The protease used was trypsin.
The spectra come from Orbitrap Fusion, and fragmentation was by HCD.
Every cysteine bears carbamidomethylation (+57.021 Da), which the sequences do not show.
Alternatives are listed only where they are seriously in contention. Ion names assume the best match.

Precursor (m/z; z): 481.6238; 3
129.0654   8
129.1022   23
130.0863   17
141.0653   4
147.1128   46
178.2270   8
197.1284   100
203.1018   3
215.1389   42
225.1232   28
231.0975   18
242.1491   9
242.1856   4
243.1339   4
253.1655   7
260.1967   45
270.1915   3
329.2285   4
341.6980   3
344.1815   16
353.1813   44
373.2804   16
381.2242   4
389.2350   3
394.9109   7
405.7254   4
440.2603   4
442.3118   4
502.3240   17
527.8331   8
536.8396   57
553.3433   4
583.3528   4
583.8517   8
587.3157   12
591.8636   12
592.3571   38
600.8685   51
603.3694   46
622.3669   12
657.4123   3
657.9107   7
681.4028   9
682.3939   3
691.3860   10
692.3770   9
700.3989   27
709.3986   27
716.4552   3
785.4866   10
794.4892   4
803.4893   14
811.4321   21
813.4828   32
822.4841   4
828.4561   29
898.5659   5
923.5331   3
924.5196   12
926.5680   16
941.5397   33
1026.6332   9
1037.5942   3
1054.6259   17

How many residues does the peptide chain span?
Its length is 12 residues.

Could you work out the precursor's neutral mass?
Taking the proton mass 1.00728 off the m/z and then multiplying by 3 gives 1441.850 Da.

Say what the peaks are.
mz,ion
147.1128,y1+ +K
260.1967,y2+ +L
373.2804,y3+ +I
502.3240,y4+ +E
603.3694,y5+ +T
716.4552,y6+ +L
803.4893,y7+ +S
536.8396,y9++ +LR
600.8685,y10++ +Q
657.4123,y11++ +L
243.1339,b2+ +EL
941.5397,b8+
129.1022,y1-H2O+
130.0863,y1-NH3+
242.1856,y2-H2O+
527.8331,y9-H2O++
591.8636,y10-H2O++
592.3571,y10-NH3++
225.1232,b2-H2O+
353.1813,b3-H2O+
622.3669,b5-H2O+
709.3986,b6-H2O+
822.4841,b7-H2O+
923.5331,b8-H2O+
924.5196,b8-NH3+
215.1389,a2+
203.1018,int TE-CO
231.0975,int TE
242.1491,int LQ
270.1915,int LR
344.1815,int LTE

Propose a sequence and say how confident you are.
ELQLRSLTEILK [almost certain, 99%]

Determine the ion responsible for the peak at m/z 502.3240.
The peak at m/z 502.3240 belongs to y4+, i.e. the last 4 residues (EILK), charge 1+.

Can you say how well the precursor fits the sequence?
Computed m/z 481.6241, giving -0.6 ppm error.